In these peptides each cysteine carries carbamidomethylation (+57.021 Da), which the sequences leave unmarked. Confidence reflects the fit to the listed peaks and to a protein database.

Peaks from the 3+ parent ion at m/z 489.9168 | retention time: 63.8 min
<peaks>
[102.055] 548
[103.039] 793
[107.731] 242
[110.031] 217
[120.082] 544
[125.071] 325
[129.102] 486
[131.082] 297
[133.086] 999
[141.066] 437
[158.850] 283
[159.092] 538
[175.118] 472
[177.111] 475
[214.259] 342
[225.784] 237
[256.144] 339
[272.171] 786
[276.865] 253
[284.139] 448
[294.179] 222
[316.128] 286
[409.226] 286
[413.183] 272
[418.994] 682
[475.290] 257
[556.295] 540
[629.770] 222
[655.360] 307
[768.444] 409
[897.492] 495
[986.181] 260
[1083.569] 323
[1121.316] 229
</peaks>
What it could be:
  GTEPWELVFHPR, probability 99%
Precursor error: -1.4 ppm; Share of listed intensity explained: 43%; Organism: Aspergillus brasiliensis; Precursor neutral mass: 1466.729 Da; Stretches of unproven order: G1-P4
Marked peaks: 175.118 (y(1) +R); 272.171 (y(2) +P); 409.226 (y(3) +H); 556.295 (y(4) +F); 655.360 (y(5) +V); 768.444 (y(6) +L); 897.492 (y(7) +E); 1083.569 (y(8) +W); 141.066 (b(2)-H2O); 131.082 (a(2)); 102.055 (imm. E); 120.082 (imm. F); 159.092 (imm. W)

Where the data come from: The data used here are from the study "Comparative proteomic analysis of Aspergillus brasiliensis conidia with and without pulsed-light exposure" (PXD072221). The sample material stems from Aspergillus brasiliensis CBS 101740. Sample details: strain: CBS 101740; material: conidia; treatment: pulsed light; dose: 1.24 J/cm2. For digestion, trypsin was used. Which instrument? Q Exactive HF.